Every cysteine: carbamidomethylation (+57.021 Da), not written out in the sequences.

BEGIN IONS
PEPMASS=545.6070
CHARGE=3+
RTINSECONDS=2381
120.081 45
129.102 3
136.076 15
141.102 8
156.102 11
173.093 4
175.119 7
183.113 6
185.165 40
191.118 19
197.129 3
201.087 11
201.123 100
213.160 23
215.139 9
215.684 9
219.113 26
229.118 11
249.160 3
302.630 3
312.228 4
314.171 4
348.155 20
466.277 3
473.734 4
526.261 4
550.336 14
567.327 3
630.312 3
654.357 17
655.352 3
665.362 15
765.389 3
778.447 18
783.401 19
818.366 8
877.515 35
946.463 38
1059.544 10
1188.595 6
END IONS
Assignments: 466.28 y3 +YRK, 567.33 y4 +T, 654.36 y5 +S, 783.40 y6 +E, 946.46 y7 +Y, 473.73 y7++, 1059.54 y8 +I, 1188.60 y9 +E, 630.31 y10++ +A, 229.12 b2 +DI, 129.10 y1-H2O, 765.39 y6-H2O, 201.12 a2, 173.09 AE-CO internal, 191.12 FA-CO internal, 201.09 AE internal, 219.11 FA internal, 314.17 AEI internal, 348.16 FAE internal, 120.08 imm F, 136.08 imm Y
ID: DIFAEIYESTYRK
Posterior probability: 99%
Mods: none
Theoretical neutral mass: 1633.7988 Da
Precursor mass error: +0.2 ppm
Matched intensity: 62%
Cleavages seen: 9 of 12
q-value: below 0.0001
Residues whose order the peaks leave open: D1-I2, Y11-K13

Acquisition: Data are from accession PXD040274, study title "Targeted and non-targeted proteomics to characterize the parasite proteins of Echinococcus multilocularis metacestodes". The sample derives from Echinococcus multilocularis. Recorded for this sample: material: metacestode vesicle tissue; method: nanoLC C18, Q Exactive, data-dependent label-free. enzyme=trypsin. Ion dissociation was performed by HCD.